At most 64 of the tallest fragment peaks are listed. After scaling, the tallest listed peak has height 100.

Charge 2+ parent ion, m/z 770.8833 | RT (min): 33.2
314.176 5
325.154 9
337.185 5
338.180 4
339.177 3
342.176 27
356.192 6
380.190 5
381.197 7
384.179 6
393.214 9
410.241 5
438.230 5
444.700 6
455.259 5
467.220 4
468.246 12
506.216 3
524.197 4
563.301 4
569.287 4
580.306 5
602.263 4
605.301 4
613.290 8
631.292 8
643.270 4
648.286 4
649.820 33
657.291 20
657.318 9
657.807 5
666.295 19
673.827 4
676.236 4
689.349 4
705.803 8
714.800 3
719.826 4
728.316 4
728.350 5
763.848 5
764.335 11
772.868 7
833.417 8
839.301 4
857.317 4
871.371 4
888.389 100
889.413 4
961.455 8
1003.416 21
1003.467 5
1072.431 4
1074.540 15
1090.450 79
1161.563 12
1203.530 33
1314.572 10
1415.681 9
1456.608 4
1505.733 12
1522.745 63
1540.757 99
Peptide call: EIHSLEEVNTVDR (90%)
PTMs: none
Molecular formula: C64H105N19O25
Calculated monoisotopic mass: 1539.7529 Da
Share of listed intensity explained: 22%
Bond coverage: 4 of 12
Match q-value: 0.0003
Measured neutral mass: 1539.752 Da
Order not shown by the fragments: E1-I2, E6-R13
Ion assignments: b3 = 380.190, b4 = 467.220, b5 = 580.306, y11(2+) = 649.820, y8 = 961.455, y9 = 1074.540, y10 = 1161.563, precursor = 1540.757

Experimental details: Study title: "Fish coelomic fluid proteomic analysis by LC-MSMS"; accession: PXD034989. The digestion used trypsin. Acquisition was done on timsTOF Pro.